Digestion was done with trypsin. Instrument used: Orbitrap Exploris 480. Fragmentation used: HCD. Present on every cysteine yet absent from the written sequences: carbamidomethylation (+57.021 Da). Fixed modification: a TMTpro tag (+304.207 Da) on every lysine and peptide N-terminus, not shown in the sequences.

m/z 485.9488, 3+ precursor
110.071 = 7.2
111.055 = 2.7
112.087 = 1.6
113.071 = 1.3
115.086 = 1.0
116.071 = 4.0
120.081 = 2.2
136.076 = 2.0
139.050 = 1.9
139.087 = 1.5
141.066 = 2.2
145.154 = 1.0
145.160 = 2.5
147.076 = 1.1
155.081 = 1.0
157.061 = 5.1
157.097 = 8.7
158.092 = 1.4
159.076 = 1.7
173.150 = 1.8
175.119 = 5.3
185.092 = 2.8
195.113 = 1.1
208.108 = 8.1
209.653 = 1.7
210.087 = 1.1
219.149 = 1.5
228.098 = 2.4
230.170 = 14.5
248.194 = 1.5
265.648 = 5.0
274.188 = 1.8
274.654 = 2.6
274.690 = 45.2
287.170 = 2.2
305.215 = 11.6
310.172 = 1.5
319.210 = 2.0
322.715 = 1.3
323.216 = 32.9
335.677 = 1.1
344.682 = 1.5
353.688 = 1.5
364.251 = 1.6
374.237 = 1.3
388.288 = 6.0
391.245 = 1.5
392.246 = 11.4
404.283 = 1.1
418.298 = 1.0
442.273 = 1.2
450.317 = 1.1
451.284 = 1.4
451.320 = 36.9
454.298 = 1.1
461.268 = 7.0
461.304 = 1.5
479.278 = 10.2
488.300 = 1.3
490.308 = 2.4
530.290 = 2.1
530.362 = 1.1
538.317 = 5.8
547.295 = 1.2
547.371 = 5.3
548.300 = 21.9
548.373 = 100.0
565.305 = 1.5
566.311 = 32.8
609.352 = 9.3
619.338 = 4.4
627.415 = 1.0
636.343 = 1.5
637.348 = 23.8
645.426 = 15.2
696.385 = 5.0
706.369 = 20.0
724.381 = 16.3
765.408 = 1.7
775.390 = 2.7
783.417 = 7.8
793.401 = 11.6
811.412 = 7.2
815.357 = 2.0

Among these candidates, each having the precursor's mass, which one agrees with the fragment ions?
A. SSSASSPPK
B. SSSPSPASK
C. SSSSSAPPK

A

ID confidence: 99%
Peak assignments: y2 (548.373), y2++ (274.690), y1 (451.320), y3++ (323.216), b3 (566.311), b4 (637.348), b3-H2O (548.300), b5-H2O (706.369), b5 (724.381), y3 (645.426), b6-H2O (793.401), cleaved tag (305.215), b1 (392.246), b2 (479.278), a4 (609.352), int SP-CO (157.097), a6 (783.417), b6 (811.412), b2-H2O (461.268), a3 (538.317), a5 (696.385), b4-H2O (619.338), int SP (185.092), int SA-H2O (141.066), int SA (159.076), a1 (364.251), a2 (451.284), y2-H2O (530.362), int PP (195.113), y3-H2O (627.415)